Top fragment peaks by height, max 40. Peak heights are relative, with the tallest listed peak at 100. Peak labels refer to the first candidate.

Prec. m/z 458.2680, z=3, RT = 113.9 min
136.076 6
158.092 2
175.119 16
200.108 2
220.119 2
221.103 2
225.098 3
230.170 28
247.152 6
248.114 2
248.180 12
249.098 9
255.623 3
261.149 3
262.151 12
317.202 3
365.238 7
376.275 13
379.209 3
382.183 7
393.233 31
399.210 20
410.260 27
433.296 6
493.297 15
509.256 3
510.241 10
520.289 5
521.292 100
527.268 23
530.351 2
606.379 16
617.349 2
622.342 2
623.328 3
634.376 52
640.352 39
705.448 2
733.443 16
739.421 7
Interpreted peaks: {"y1": 175.119, "y2": 262.151, "y3": 399.210, "y3²⁺": 200.108, "y4": 527.268, "y5": 640.352, "y6": 739.421, "b1": 393.233, "b2": 521.292, "b3": 634.376, "b4": 733.443, "y1-NH3": 158.092, "y3-NH3": 382.183, "y4-H2O": 509.256, "y4-NH3": 510.241, "y4-NH3²⁺": 255.623, "y5-H2O": 622.342, "y5-NH3": 623.328, "b3-NH3": 617.349, "a1": 365.238, "a2": 493.297, "a3": 606.379, "a4": 705.448, "internal-HS": 225.098, "internal-LQH": 379.209, "Y immonium": 136.076, "intact tag": 230.170}
Plausible peptides:
* [+229.1629]-YQLVLQHSR [0.99]
Precursor error: -0.3 ppm
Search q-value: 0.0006
Protein match: Transforming growth factor-beta-induced protein ig-h3 (TGFBI, Q15582)
Protein positions: 30-38
Taxon: Homo sapiens
Termini: one end was not made by the enzyme
Residues the ladder does not order: none

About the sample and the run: organism=Homo sapiens. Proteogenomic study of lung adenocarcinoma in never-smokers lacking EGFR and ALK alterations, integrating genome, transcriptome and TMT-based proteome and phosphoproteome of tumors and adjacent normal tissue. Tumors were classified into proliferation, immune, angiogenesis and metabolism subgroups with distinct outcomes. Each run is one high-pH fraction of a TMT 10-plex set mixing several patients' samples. Conditions of this sample: material: lung tissue; clinical group: never-smoker lung adenocarcinoma without EGFR or ALK alteration; extract: tryptic peptides, high-pH reversed-phase fraction, global proteome; fraction: 15. The digest was prepared with trypsin. Instrument = Q Exactive; fragmentation = HCD.